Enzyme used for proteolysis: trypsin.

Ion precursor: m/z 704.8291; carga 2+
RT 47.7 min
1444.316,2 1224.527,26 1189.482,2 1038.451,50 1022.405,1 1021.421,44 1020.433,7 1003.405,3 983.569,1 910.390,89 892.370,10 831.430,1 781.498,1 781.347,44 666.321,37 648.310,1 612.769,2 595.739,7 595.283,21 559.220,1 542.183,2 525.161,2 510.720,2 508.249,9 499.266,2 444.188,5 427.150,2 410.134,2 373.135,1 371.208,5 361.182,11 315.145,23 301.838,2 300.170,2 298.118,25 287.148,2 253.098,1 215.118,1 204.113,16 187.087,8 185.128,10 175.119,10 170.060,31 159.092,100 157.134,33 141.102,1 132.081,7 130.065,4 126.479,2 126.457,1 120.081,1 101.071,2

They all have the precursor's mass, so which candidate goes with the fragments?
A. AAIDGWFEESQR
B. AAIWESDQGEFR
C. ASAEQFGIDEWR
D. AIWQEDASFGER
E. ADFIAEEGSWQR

AIWQEDASFGER, listed as D. Matched ions (b and y): 2 for A, 2 for B, 1 for C, 13 for D and 1 for E.

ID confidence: near certain
Peaks accounted for: 101.071 [imm Q]; 120.081 [imm F]; 157.134 [a2]; 159.092 [imm W]; 175.119 [y1]; 185.128 [b2]; 287.148 [int WQ-CO]; 300.170 [int IW]; 315.145 [int WQ]; 361.182 [y3]; 371.208 [b3]; 373.135 [int QED]; 444.188 [int WQE]; 499.266 [b4]; 508.249 [y4]; 510.720 [y9-H2O²⁺]; 595.283 [y5]; 612.769 [y10²⁺]; 648.310 [y6-H2O]; 666.321 [y6]; 781.347 [y7]; 910.390 [y8]; 1020.433 [y9-H2O]; 1021.421 [y9-NH3]; 1038.451 [y9]; 1224.527 [y10]